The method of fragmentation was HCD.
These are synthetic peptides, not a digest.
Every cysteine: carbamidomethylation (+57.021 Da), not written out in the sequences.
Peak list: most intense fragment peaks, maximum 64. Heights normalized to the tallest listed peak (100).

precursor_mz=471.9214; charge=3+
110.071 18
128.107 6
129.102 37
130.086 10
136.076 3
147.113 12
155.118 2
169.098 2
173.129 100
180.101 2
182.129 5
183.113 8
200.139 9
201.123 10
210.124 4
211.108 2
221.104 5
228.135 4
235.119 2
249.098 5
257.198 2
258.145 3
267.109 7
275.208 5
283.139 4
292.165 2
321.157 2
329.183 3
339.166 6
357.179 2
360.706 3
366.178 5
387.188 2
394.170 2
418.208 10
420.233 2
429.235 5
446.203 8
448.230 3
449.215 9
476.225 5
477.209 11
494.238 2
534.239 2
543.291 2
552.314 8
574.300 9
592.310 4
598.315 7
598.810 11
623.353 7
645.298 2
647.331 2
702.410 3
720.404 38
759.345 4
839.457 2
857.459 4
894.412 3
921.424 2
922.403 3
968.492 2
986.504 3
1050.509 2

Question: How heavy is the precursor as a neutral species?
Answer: 1412.742 Da, i.e. (m/z − 1.00728) × 3.

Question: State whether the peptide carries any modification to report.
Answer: No, nothing to report.

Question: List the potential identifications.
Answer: SIQVEHPAGGYKK, 0.99

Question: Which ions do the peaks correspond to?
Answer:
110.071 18 immonium H
128.107 6 ?
129.102 37 y1-H2O
130.086 10 y1-NH3
136.076 3 immonium Y
147.113 12 y1
155.118 2 ?
169.098 2 int. PA
173.129 100 a2
180.101 2 ?
182.129 5 ?
183.113 8 b2-H2O
200.139 9 int. QV-CO
201.123 10 b2
210.124 4 ?
211.108 2 ?
221.104 5 ?
228.135 4 int. QV
235.119 2 int. HP
249.098 5 int. EH-H2O
257.198 2 y2-H2O
258.145 3 ?
267.109 7 int. EH
275.208 5 y2
283.139 4 int. PAGG
292.165 2 int. YK
321.157 2 ?
329.183 3 b3
339.166 6 b6-NH3^2
357.179 2 int. QVE
360.706 3 y7^2
366.178 5 int. VEH
387.188 2 ?
394.170 2 ?
418.208 10 ?
420.233 2 ?
429.235 5 y8^2
446.203 8 int. PAGGY
448.230 3 ?
449.215 9 ?
476.225 5 ?
477.209 11 ?
494.238 2 int. QVEH
534.239 2 ?
543.291 2 y10^2
552.314 8 y5
574.300 9 int. PAGGYK
592.310 4 ?
598.315 7 y11-H2O^2
598.810 11 y11-NH3^2
623.353 7 y6
645.298 2 ?
647.331 2 ?
702.410 3 ?
720.404 38 y7
759.345 4 ?
839.457 2 ?
857.459 4 y8
894.412 3 ?
921.424 2 ?
922.403 3 ?
968.492 2 y9-H2O
986.504 3 y9
1050.509 2 ?

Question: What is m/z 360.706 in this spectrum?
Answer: That peak, m/z 360.706, is y7^2: the last 7 residues (PAGGYKK), charge 2+.